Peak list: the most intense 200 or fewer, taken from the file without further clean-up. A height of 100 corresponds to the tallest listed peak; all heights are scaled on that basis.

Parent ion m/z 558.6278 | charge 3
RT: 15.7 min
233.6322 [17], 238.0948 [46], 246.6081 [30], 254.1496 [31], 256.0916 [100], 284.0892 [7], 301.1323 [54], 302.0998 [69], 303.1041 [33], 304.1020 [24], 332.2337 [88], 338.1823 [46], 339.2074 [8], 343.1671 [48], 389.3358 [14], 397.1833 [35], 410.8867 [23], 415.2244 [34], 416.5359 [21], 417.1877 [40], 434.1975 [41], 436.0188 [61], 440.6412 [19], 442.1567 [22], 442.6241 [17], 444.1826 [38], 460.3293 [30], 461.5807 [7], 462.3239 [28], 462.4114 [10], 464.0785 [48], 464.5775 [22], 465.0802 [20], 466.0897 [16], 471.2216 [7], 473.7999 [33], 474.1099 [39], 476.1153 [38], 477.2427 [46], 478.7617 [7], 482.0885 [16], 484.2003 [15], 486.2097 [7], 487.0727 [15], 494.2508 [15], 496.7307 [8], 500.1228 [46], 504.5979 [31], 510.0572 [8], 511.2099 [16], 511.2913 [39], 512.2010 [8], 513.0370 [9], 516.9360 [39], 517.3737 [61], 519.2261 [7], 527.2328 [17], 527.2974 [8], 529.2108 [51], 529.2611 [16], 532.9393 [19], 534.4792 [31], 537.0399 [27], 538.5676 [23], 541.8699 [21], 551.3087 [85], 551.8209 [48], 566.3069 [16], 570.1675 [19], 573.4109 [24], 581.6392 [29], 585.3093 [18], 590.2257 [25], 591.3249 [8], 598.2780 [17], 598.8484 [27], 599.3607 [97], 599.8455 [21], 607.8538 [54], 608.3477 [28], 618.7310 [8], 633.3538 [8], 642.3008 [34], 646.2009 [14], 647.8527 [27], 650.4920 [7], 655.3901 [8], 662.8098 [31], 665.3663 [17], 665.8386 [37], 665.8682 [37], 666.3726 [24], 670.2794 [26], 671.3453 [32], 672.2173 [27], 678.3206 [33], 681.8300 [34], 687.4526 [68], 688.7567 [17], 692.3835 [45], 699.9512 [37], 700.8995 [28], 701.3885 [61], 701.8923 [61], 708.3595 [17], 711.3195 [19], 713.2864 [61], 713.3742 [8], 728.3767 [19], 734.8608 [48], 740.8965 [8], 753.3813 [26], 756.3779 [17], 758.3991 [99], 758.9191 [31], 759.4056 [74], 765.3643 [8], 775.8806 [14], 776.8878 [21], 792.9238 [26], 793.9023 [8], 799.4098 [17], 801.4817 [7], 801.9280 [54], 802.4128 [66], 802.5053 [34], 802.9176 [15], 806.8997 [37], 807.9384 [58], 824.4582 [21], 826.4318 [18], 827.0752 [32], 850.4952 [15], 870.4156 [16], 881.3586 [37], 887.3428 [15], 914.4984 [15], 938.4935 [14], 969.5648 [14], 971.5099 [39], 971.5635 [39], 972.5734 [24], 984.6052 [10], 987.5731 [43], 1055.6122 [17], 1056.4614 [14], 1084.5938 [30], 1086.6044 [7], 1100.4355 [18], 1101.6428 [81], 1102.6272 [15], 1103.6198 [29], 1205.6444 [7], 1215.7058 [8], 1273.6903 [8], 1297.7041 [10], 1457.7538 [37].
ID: ASDADLNWNNLKGKK (almost certain)
Mods: none
Monoisotopic mass: 1672.8533 Da
Precursor error: +4.9 ppm
Bonds covered: 12 of 14
Observed mass: 1672.862 Da
Order not fixed by the main ion series: G13-K15
Identified fragments:
b3-H2O	256.09
DAD internal	302.10
DAD internal 13C	303.10
y3	332.23
b5-H2O	442.16
y4	460.33
y9++	551.31
y5	573.41
y10++	607.85
b12-H2O++	662.81
y11++	665.37
b7-NH3	670.28
y6	687.45
y12-NH3++	692.38
y12++	700.90
y13++	758.40
y14-H2O++	792.92
y7	801.48
y14++	801.93
y8	987.57
y9-NH3	1084.59

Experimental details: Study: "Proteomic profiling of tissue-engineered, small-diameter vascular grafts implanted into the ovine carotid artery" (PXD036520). Species of origin: Ovis aries. The peptides result from digestion with trypsin. Mass spectrometer: timsTOF Pro.